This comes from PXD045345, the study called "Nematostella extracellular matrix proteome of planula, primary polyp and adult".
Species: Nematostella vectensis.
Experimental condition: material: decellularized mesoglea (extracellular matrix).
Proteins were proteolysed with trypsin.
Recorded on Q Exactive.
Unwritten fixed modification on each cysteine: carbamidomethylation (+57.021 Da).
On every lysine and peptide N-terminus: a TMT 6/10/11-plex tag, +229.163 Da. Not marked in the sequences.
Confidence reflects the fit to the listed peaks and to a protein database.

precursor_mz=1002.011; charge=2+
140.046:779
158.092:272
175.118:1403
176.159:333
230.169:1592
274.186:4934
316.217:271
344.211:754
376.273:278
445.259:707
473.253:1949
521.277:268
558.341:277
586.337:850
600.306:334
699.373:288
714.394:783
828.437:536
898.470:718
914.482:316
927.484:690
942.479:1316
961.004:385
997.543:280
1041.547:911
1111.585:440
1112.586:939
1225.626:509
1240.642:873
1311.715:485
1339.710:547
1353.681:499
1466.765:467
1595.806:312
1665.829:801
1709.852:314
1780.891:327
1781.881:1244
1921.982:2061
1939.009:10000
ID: NELQNNVAQVM[+15.9949]QDVR - 0.99
Molecular formula: C79[13C]4H140N25[15N]O29S; Share of listed intensity explained: 59%; Bond coverage: 12 of 14; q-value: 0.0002; Source protein: Uncharacterized protein (NEMVEDRAFT_v1g206837, A7S4V4); Location: 93-107; Residues the ladder does not order: M11-D13
Peak labels: [(274.186, "y2"), (473.253, "b2"), (230.169, "cleaved tag"), (175.118, "y1"), (942.479, "b6"), (1112.586, "b8"), (1041.547, "b7"), (1240.642, "b9"), (586.337, "b3"), (1665.829, "b13-CH4SO"), (714.394, "b4"), (344.211, "b1"), (898.470, "y8-CH4SO"), (445.259, "a2"), (1339.710, "b10"), (828.437, "b5"), (1225.626, "y11-CH4SO"), (1353.681, "y12-CH4SO"), (1311.715, "a10"), (1466.765, "y13-CH4SO"), (1111.585, "y10-CH4SO"), (600.306, "y5-CH4SO"), (914.482, "a6"), (1595.806, "y14-CH4SO"), (699.373, "y6-CH4SO"), (997.543, "y9-CH4SO"), (558.341, "a3"), (158.092, "y1-NH3"), (316.217, "a1")]